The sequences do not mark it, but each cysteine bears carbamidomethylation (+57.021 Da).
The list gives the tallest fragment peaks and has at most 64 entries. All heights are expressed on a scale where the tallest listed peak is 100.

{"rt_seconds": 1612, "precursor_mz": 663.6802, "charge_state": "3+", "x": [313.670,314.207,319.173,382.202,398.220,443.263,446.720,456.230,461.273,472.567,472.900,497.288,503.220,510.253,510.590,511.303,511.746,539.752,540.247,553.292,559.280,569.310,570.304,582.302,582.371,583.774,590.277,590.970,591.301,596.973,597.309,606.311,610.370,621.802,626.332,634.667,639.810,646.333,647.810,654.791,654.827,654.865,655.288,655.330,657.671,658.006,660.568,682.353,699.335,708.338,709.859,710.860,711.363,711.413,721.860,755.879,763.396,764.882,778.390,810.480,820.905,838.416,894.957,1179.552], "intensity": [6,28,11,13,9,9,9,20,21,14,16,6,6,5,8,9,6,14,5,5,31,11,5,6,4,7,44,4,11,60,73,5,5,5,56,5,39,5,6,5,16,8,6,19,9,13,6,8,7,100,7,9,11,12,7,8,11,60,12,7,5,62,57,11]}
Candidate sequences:
1. SILFLHVTGEEHGLHGSR [0.99]
Modifications: none | Chemical formula: C88H137N27O26 | Precursor error: -2.0 ppm | Share of listed intensity explained: 80% | Cleavages seen: 14 of 17 | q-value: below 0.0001 | Order not fixed by the main ion series: G9-E10, G16-R18
Fragment ions: 313.670 is y6^2, 314.207 is b3, 319.173 is y3, 382.202 is y7^2, 398.220 is int(FLH), 443.263 is b4-H2O, 446.720 is y8^2, 456.230 is y4, 461.273 is b4, 497.288 is int(FLHV), 511.303 is int(LFLH), 539.752 is y10^2, 559.280 is y15^3, 569.310 is y5, 590.277 is y11^2, 596.973 is y16^3, 597.309 is y16^3+i, 626.332 is y6, 634.667 is y17^3, 639.810 is y12^2, 657.671 is p-H2O^3, 658.006 is p-NH3^3, 682.353 is b12^2, 699.335 is y13-H2O^2, 708.338 is y13^2, 710.860 is b13^2, 711.363 is b13^2+i, 711.413 is b6, 755.879 is y14-H2O^2, 763.396 is y7, 764.882 is y14^2, 810.480 is b7, 838.416 is y15^2, 894.957 is y16^2, 1179.552 is y11

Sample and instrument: Sample organism: Flavobacterium sp. F52. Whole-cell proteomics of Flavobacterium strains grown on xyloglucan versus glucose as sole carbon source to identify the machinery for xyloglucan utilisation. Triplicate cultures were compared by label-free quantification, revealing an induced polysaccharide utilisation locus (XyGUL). Sample details: strain: DSM2064 (UW101); material: whole cells; medium: minimal A medium with xyloglucan. The digesting enzyme was trypsin. Instrument of acquisition: Orbitrap Fusion.